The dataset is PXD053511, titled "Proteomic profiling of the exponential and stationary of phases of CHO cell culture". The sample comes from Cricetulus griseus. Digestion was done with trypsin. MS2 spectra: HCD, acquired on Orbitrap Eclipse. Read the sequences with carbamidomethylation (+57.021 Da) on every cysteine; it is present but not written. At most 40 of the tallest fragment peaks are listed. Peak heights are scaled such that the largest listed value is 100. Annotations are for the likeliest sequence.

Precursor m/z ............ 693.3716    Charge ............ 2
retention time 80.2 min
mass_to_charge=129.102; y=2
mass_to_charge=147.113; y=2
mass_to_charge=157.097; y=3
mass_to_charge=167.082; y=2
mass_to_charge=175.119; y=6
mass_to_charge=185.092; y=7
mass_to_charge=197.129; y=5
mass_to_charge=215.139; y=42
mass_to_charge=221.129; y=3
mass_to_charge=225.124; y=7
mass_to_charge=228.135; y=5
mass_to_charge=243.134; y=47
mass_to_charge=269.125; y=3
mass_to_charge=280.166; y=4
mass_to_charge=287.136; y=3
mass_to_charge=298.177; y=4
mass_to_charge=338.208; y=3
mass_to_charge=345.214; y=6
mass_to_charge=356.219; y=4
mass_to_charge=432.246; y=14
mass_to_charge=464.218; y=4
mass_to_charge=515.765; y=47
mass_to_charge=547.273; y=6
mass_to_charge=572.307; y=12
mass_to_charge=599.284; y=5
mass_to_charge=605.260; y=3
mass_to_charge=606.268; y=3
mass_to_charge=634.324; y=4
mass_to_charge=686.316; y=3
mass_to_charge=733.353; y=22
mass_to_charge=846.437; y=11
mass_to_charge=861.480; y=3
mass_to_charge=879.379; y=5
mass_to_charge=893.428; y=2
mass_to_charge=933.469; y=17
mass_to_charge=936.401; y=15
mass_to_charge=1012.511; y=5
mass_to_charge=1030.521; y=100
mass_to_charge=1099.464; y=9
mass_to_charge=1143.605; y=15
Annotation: y1 +K (147.113); y3 +PT (345.214); y4 +S (432.246); y5 +D (547.273); y6 +W (733.353); y7 +I (846.437); y8 +S (933.469); y9 +P (1030.521); y9(2+) (515.765); y10 +L (1143.605); y10(2+) (572.307); b2 +EI (243.134); b3 +L (356.219); y1-H2O (129.102); y9-H2O (1012.511); b2-H2O (225.124); b3-H2O (338.208); a2 (215.139); internal PS-CO (157.097); internal PS-H2O (167.082); internal PS (185.092); internal LPS-H2O (280.166); internal LPS (298.177); internal PSIWD (599.284); internal PSIWDS (686.316)
Top hit: EILPSIWDSPTK
Posterior probability: 0.99
Not ruled out: none close
Molecular formula: C64H100N14O20
Intensity explained: 84%
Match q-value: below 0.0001
Order not fixed by the main ion series: E1-I2, P10-T11
Looks chimeric with: GAVVGIDLGTTNSCVAVMEGK, 3+, precursor 693.35. Ions: b3 (228.135); y4 (464.218); y6 (634.324); y8 (893.428)